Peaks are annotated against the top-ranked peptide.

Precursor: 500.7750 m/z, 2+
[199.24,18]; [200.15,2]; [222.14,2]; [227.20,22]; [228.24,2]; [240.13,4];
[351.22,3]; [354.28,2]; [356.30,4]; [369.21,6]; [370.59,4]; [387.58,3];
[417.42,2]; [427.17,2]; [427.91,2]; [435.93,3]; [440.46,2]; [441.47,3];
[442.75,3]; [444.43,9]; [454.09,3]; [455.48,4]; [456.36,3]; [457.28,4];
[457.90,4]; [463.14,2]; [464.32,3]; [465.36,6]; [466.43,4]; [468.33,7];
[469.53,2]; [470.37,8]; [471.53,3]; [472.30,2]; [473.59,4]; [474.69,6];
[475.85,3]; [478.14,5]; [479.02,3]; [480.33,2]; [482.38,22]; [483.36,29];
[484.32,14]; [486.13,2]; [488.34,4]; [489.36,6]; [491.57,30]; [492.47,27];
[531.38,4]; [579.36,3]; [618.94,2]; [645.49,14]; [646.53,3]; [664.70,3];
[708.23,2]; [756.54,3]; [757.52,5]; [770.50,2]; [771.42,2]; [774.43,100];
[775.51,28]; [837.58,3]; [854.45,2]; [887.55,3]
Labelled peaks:
417.42: y4
531.38: y5
645.49: y6
774.43: y7
887.55: y8
444.43: y8²⁺
227.20: b2
356.30: b3
470.37: b4
854.45: b8
837.58: b8-NH3
199.24: a2
491.57: prec-H2O²⁺
471.53: b4 isotope
646.53: y6 isotope
775.51: y7 isotope
Suggested sequence: LIENNNGVK
Posterior probability: 0.99
Molecular formula: C42H73N13O15
Calculated mass: 999.5349 Da
Backbone bonds with an ion: 6 of 8
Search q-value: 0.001
Taxon: Clostridioides difficile
Precursor neutral mass: 999.535 Da

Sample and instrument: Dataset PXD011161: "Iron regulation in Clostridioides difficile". The sample was sourced from Clostridioides difficile 050-P50-2011. Recorded for this sample: material: cells (cytoplasmic proteome); genotype: wild type; treatment: low iron; dose: 0.2 µM iron; time: exponential growth phase; medium: Clostridium difficile minimal medium (CDMM). The digesting enzyme was trypsin. The spectra come from LTQ Orbitrap Elite, and fragmentation was by CID. Fragment m/z values are accurate only to about 0.5.